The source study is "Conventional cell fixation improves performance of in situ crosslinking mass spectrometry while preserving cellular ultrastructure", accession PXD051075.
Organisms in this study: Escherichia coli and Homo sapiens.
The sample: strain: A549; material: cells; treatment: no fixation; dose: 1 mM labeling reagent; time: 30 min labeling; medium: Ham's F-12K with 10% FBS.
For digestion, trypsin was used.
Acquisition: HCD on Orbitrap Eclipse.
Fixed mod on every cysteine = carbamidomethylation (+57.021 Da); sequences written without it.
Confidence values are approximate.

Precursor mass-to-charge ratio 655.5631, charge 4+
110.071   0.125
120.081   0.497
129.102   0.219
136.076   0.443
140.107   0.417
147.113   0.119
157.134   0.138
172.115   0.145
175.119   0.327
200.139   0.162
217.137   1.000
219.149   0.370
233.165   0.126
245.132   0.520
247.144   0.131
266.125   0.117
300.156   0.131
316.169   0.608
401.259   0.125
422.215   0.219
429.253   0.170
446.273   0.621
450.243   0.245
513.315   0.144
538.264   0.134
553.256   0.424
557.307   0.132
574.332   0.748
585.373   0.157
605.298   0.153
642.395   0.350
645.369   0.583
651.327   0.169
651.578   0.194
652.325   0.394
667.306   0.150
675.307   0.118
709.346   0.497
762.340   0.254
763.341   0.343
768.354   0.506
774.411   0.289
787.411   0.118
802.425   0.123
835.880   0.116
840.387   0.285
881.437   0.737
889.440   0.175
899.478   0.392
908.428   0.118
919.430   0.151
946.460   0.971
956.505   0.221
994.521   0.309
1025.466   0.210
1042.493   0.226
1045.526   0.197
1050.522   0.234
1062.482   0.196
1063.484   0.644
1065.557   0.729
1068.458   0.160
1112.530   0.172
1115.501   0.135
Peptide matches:
- HQGVMVGMGQK[+56.0262]DSYVGDEAQSK[+56.0262]R	strong, 90%
Mods: propionylation on K11 and propionylation on K22 | Chemical formula: C109H175N33O38S2 | Calculated mass: 2618.2217 Da | Neutral mass: 2618.223 Da | Stretches of unproven order: H1-Q2, G3-V4, G9-Q10, D12-Y14, S21-K22
Interpreted peaks: H immonium (110.071), Y immonium (136.076), y1+ (175.119), b2+ (266.125), K[+56.0262]D internal (300.156), b4+ (422.215), y3+ (446.273), b5+ (553.256), y4-NH3+ (557.307), y4+ (574.332), b11++ (605.298), y5+ (645.369), b6+ (652.325), b7+ (709.346), y6+ (774.411), b8+ (840.387), y7+ (889.440), y8+ (946.460), b10+ (1025.466), y9+ (1045.526)